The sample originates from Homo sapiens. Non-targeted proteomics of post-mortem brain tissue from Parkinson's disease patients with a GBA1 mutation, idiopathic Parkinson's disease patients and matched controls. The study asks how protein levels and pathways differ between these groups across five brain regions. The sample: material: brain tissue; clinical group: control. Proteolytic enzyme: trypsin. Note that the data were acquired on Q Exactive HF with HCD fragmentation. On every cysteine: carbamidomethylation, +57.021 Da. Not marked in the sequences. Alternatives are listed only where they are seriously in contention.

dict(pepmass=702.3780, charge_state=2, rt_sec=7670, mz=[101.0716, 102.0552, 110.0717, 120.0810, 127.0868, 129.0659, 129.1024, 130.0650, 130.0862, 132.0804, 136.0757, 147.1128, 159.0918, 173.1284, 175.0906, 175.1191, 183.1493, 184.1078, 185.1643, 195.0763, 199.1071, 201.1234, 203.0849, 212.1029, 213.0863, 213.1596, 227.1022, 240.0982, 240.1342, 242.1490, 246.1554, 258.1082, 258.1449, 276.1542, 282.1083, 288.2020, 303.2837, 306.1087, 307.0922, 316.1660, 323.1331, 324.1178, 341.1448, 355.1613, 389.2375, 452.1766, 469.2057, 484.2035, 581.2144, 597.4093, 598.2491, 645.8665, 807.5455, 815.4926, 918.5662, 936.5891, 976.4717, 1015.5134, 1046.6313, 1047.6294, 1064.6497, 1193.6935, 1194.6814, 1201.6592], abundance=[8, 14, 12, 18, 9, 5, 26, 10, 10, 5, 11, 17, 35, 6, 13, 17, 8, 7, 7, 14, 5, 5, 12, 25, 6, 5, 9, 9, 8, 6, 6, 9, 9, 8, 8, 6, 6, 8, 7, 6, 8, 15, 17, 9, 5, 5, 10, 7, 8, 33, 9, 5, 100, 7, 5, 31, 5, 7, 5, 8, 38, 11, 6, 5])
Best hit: AMEEKLEALLEK
Conf.: 90%
Molecular formula: C61H106N14O21S | Calculated mass: 1402.7378 Da | Bonds covered: 5 of 11 | Source protein: Microtubule-associated protein 1A (MAP1A, P78559) | Position in protein: 1606-1617 | Taxon: Homo sapiens
Peak assignments:
102.06  immonium E
129.10  y1-H2O
130.09  y1-NH3
147.11  y1
175.09  a2
203.08  b2
258.14  y2-H2O
276.15  y2
389.24  y3
815.49  y7
1015.51  b9
1201.66  y10
Further peaks fit a co-eluting peptide: NPEQEPIPIVLR (2+, m/z 702.90): y1 175.12, b2 212.10, y2 288.20, b3 341.14, b4 469.21, y5 597.41, b5 598.25, y7 807.55, y8 936.59, y9 1064.65, y10 1193.69